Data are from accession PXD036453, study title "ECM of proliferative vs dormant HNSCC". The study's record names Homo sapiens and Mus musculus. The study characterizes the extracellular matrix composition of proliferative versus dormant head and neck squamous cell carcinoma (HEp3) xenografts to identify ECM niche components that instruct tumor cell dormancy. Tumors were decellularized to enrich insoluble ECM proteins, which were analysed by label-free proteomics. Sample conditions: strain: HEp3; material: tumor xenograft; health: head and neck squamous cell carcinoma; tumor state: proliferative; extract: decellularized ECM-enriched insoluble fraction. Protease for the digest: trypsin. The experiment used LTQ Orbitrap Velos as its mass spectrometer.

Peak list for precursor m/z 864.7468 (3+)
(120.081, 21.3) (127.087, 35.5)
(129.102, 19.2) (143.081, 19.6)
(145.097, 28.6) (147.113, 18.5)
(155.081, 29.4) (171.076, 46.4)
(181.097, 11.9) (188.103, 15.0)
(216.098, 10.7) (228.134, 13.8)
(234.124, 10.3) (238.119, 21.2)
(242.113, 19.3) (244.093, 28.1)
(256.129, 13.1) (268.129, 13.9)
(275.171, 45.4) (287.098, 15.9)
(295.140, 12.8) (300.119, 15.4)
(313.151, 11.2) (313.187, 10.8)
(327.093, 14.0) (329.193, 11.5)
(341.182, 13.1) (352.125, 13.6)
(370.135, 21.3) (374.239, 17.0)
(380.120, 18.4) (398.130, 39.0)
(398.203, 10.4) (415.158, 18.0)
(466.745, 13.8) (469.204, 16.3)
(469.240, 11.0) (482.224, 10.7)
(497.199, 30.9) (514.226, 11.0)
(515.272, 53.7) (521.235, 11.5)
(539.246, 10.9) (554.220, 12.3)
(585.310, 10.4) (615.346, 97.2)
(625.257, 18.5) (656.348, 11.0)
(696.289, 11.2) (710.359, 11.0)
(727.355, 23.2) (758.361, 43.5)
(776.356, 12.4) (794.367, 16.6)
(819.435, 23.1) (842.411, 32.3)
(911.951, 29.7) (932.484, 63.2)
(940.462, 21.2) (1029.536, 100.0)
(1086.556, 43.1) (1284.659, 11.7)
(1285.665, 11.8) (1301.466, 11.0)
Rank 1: GNDGAVGAAGP[+15.9949]P[+15.9949]GPTGPTGPP[+15.9949]GFP[+15.9949]GAVGAK
Certainty: very low
Runners-up: GNDGAVGAAGPP[+15.9949]GP[+15.9949]TGPTGPP[+15.9949]GFP[+15.9949]GAVGAK (very low)
Peaks accounted for under the best match: 147.113: y1, 275.171: y3, 374.239: y4, 615.346: y7, 819.435: y9, 932.484: y10, 466.745: y10++, 1029.536: y11, 515.272: y11++, 1086.556: y12, 1284.659: y14, 911.951: y20++, 940.462: y21++, 287.098: b3, 415.158: b5, 514.226: b6, 129.102: y1-H2O, 327.093: b4-NH3, 398.130: b5-NH3, 497.199: b6-NH3, 554.220: b7-NH3, 625.257: b8-NH3, 696.289: b9-NH3, 127.087: int. GP-CO, 143.081: int. AA, 155.081: int. GP, 171.076: int. GP[+15.9949], 228.134: int. GAV, 238.119: int. GPT-H2O, 242.113: int. AGP[+15.9949], 244.093: int. DGA, 256.129: int. GPT, 268.129: int. P[+15.9949]GP, 313.151: int. AAGP[+15.9949], 341.182: int. P[+15.9949]GAV, 398.203: int. P[+15.9949]GAVG, 469.240: int. P[+15.9949]GAVGA, 482.224: int. P[+15.9949]P[+15.9949]GPT, 539.246: int. P[+15.9949]P[+15.9949]GPTG, 120.081: immonium F, 1285.665: y14 isotope